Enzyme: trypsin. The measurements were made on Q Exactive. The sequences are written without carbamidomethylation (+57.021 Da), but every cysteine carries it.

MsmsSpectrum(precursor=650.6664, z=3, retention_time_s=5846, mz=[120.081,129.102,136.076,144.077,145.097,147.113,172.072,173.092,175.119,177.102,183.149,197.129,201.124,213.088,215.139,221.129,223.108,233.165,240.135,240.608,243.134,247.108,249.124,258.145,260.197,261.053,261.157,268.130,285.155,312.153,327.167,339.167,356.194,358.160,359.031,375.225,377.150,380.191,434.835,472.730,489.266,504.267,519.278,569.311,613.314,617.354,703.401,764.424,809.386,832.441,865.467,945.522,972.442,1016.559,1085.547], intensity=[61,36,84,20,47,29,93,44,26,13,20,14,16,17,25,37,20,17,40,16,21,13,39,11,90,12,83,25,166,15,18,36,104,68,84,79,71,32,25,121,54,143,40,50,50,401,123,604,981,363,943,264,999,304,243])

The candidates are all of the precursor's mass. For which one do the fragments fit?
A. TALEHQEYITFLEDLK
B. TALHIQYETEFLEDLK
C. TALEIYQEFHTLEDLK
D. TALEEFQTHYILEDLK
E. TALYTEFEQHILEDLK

Pick A, TALEHQEYITFLEDLK.

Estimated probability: 0.99
Peak labels:
m/z 972.442: b8
m/z 809.386: b7
m/z 865.467: y7
m/z 764.424: y6
m/z 617.354: y5
m/z 504.267: y4
m/z 260.197: y2
m/z 136.076: imm(Y)
m/z 375.225: y3
m/z 358.160: int. LED
m/z 120.081: imm(F)
m/z 145.097: a2
m/z 173.092: b2
m/z 249.124: int. TF
m/z 221.129: int. TF-28
m/z 129.102: y1-18
m/z 380.191: int. LEH
m/z 147.113: y1
m/z 215.139: int. IT
m/z 243.134: int. LE
m/z 197.129: int. IT-18